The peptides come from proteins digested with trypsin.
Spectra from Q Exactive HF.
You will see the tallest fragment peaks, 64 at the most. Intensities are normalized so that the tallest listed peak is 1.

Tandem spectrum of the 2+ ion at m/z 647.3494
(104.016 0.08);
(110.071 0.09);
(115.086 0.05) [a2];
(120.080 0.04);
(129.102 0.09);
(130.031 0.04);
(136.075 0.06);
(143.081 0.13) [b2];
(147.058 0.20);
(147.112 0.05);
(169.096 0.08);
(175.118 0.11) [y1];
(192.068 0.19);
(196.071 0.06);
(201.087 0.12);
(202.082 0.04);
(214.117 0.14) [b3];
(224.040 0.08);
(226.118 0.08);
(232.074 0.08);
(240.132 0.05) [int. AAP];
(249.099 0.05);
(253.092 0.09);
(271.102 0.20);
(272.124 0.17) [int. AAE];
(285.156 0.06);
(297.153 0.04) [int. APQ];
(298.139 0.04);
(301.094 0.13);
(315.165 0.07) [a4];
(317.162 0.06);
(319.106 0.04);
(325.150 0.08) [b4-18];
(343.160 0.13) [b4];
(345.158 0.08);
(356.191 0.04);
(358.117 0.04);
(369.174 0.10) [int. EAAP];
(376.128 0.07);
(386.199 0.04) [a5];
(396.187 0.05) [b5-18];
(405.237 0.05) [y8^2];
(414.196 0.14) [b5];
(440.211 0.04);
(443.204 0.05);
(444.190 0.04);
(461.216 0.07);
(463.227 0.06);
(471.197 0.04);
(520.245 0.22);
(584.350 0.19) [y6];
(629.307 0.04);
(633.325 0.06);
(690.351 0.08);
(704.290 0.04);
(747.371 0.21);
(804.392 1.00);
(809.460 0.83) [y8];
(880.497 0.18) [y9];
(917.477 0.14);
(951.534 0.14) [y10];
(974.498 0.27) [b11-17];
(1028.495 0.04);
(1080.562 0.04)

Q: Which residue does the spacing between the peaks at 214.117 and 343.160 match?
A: The gap is 129.043, which matches glutamate (E), residue mass 129.043.

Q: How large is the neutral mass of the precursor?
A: 1292.684 Da, where the mass equals 2 times (m/z − 1.00728).

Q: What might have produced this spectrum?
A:
1. AAAEAAPQPALAGR - secure, 99%